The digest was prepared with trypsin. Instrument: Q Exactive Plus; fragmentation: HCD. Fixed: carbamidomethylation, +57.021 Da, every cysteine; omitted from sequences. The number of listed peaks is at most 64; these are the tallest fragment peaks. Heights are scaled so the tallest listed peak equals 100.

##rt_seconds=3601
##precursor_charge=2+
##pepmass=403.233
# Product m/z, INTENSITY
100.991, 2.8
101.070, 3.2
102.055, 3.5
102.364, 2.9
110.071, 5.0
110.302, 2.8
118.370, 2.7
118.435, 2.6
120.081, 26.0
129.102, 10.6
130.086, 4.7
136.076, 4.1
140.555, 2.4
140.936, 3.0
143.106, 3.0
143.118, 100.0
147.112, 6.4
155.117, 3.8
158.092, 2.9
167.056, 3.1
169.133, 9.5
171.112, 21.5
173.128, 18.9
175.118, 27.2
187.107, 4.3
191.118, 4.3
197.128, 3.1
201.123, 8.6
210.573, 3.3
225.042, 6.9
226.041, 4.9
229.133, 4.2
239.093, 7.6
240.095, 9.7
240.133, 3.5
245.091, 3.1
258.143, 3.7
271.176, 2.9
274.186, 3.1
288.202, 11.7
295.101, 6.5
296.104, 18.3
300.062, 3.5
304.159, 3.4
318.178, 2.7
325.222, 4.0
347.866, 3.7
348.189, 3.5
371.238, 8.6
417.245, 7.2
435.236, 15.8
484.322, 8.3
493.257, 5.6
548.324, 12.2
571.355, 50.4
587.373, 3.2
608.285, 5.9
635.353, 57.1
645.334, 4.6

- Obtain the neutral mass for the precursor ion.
  The neutral mass is 804.451 Da, from (m/z − 1.00728) × 2.

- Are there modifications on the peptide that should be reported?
  Yes, modified as follows: oxidation on M5.

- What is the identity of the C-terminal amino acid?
  Arginine, written R.

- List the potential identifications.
  - GLSLM[+15.9949]LR (prob. 0.99)

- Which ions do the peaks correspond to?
  * 143.118 = a2
* 158.092 = y1-NH3
* 171.112 = b2
* 173.128 = LS-CO internal
* 175.118 = y1
* 201.123 = LS internal
* 240.133 = b3-H2O
* 258.143 = b3
* 271.176 = y2-NH3
* 288.202 = y2
* 318.178 = y5++
* 371.238 = y3-CH4SO
* 435.236 = y3
* 484.322 = y4-CH4SO
* 548.324 = y4
* 571.355 = y5-CH4SO
* 635.353 = y5

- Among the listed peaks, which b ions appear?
  b2 and b3.